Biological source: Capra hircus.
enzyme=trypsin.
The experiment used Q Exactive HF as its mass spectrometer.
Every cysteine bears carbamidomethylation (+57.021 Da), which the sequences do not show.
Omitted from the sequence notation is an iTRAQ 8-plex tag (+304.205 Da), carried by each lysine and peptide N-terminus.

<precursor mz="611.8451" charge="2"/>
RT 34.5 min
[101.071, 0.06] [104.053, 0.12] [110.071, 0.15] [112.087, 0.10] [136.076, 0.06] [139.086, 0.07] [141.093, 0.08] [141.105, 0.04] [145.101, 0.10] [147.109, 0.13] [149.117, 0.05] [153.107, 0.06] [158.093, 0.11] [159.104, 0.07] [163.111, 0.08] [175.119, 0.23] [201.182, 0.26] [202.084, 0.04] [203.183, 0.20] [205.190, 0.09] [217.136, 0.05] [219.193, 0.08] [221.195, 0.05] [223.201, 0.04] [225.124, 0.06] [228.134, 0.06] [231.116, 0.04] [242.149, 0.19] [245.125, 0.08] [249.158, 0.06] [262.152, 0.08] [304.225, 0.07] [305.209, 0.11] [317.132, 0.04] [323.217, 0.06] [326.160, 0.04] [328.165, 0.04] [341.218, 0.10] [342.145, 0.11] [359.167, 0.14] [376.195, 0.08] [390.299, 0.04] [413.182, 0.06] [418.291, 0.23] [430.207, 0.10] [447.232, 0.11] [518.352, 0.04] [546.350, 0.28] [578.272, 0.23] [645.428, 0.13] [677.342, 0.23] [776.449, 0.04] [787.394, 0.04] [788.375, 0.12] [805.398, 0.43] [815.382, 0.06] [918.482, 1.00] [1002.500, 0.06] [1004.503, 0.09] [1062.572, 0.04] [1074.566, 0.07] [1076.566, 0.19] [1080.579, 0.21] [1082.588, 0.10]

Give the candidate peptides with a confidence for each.
#1 LQVMANSR, confident, 99%

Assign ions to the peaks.
* 101.07 = imm(Q)
* 104.05 = imm(M)
* 112.09 = imm(R-NH3)
* 158.09 = y1-NH3
* 175.12 = y1
* 245.13 = y2-NH3
* 262.15 = y2
* 359.17 = y3-NH3
* 376.20 = y3
* 390.30 = a1
* 418.29 = b1
* 430.21 = y4-NH3
* 447.23 = y4
* 546.35 = b2
* 578.27 = y5
* 645.43 = b3
* 677.34 = y6
* 787.39 = y7-H2O
* 788.38 = y7-NH3
* 805.40 = y7

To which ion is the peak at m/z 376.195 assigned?
That's y3 at m/z 376.195, in other words the last 3 residues (NSR), charge 1+.

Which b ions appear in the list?
b1, b2 and b3.